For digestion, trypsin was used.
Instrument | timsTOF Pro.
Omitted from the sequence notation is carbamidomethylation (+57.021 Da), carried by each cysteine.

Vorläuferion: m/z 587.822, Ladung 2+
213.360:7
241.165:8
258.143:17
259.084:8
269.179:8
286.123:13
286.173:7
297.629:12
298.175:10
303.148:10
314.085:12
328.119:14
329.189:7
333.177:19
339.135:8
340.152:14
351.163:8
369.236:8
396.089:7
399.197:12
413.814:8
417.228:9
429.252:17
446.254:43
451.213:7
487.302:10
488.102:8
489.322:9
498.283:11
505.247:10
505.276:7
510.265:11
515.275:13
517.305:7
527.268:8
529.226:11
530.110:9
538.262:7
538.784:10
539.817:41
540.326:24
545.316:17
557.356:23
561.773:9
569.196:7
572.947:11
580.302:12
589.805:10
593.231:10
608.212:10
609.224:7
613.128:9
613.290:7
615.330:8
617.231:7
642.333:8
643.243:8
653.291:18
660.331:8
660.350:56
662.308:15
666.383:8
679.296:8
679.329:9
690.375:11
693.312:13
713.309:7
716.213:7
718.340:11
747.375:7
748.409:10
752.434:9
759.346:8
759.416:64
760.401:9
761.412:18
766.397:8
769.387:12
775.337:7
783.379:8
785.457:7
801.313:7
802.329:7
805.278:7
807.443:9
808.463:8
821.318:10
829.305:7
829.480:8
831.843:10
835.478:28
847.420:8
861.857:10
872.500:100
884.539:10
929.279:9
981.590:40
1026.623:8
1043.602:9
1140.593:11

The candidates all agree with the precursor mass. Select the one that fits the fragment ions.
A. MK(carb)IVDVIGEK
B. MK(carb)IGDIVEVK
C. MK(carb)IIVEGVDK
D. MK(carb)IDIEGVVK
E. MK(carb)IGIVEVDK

Choice A, MK(carb)IVDVIGEK.

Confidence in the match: 90%
Identified fragments: 333.177 is y3; 446.254 is y4; 545.316 is y5; 660.350 is y6; 759.416 is y7; 872.500 is y8; 1043.602 is y9; 303.148 is b2; 258.143 is y2-H2O; 642.333 is y6-H2O; 286.123 is b2-NH3; 399.197 is b3-NH3; 613.290 is b5-NH3